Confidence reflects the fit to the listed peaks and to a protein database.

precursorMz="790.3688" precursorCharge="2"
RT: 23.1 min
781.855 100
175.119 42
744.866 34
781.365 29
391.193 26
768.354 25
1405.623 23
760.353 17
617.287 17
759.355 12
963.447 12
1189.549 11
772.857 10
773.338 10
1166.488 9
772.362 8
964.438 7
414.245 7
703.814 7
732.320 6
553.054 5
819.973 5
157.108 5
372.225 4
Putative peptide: VGTRC[Carbamidomethyl]C[Carbamidomethyl]TKPESER (90%)
Molecular formula: C61H106N22O23S2
Calculated monoisotopic mass: 1578.7243 Da
Error: -0.8 ppm
Explained intensity: 68%
From protein: Albumin (ALB, P02769)
Species: Bos taurus
Neutral mass: 1578.723 Da
Labelled peaks: 175.12 is y1, 391.19 is y3, 617.29 is y5, 1166.49 is y9, 414.25 is b4, 963.45 is b8, 1189.55 is b10, 1405.62 is b12, 157.11 is y1-H2O, 703.81 is y11-NH3 2+, 732.32 is y12-NH3 2+, 781.37 is prec-H2O 2+, 781.86 is prec-NH3 2+

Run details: Species listed for the study: Homo sapiens and Mus musculus. Digest: trypsin. Acquisition instrument: Q Exactive.